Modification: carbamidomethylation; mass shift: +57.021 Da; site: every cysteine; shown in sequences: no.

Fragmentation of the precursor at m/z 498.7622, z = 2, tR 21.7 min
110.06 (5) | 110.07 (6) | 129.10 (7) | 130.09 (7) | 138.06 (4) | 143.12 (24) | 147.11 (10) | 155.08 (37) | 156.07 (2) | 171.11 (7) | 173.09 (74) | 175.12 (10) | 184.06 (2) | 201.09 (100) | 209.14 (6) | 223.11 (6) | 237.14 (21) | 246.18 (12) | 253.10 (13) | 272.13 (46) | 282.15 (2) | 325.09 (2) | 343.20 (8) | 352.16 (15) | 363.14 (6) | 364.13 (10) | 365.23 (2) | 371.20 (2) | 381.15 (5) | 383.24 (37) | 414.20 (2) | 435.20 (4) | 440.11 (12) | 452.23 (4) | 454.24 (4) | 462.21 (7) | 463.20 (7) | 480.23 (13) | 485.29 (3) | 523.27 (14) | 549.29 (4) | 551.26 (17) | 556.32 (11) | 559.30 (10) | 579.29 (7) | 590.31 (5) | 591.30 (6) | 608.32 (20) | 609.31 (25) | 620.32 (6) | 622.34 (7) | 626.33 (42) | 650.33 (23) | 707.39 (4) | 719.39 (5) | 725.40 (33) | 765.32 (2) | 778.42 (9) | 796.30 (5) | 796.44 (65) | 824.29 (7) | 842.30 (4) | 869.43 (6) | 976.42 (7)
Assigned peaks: [(110.07, "imm H"), (129.10, "y1-H2O"), (130.09, "y1-NH3"), (143.12, "int. AV-CO"), (147.11, "y1"), (171.11, "int. AV"), (173.09, "a2"), (201.09, "b2"), (209.14, "int. HV-CO"), (237.14, "int. HV"), (246.18, "y2"), (253.10, "int. N(deam)H"), (272.13, "b3"), (343.20, "a4"), (352.16, "int. N(deam)HV"), (365.23, "y3-H2O"), (371.20, "b4"), (381.15, "int. QN(deam)H"), (383.24, "y3"), (414.20, "int. AVQN(deam)"), (454.24, "y8-H2O++"), (480.23, "int. VQN(deam)H"), (609.31, "y5-NH3"), (626.33, "y5"), (725.40, "y6"), (796.44, "y7")]
First choice: AEAVQN(deam)HVK (prob. 90%); else AEAVQ(deam)NHVK (prob. 5%)
These differ only in where the modification sits.
Modified residues: deamidation on N6
Formula: C42H69N13O15
Calculated monoisotopic mass: 995.5036 Da
Matched intensity: 66%
Protein match: Thioredoxin reductase 2, mitochondrial (TXNRD2, Q9NNW7)
Species: Homo sapiens
Observed mass: 995.510 Da

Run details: Sample from Homo sapiens. Tandem mass spectra were obtained by HCD.